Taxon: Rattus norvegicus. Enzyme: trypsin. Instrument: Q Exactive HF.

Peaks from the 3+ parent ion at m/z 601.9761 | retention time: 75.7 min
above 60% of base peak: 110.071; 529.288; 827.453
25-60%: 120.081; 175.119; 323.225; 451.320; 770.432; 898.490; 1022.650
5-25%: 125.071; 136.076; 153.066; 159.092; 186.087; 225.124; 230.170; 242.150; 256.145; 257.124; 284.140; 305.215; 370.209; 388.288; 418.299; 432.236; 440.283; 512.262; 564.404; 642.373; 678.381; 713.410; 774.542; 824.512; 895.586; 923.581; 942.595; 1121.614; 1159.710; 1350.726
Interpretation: LQQFGGSSTAGGALPWAR (confidence 0.99)
Modifications: none
Formula: C80H122N24O24
Monoisotopic mass: 1802.9064 Da
Error: +0.0 ppm
Share of listed intensity explained: 52%
From protein: SH3 and multiple ankyrin repeat domains protein 1 (Shank1, Q9WV48)
Position in protein: 1884-1901
Taxon: Rattus norvegicus
Observed mass: 1802.906 Da
Order not shown by the fragments: L1-Q2, F4-T9, W16-A17
Peak assignments:
imm F: 120.08
imm W: 159.09
y1: 175.12
internal AGG: 186.09
b2-NH3: 225.12
b2: 242.15
internal PW-CO: 256.15
internal QQ: 257.12
internal PW: 284.14
b3: 370.21
y3: 432.24
y4-NH3: 512.26
y4: 529.29
y5: 642.37
y6: 713.41
y7: 770.43
y8: 827.45
y9: 898.49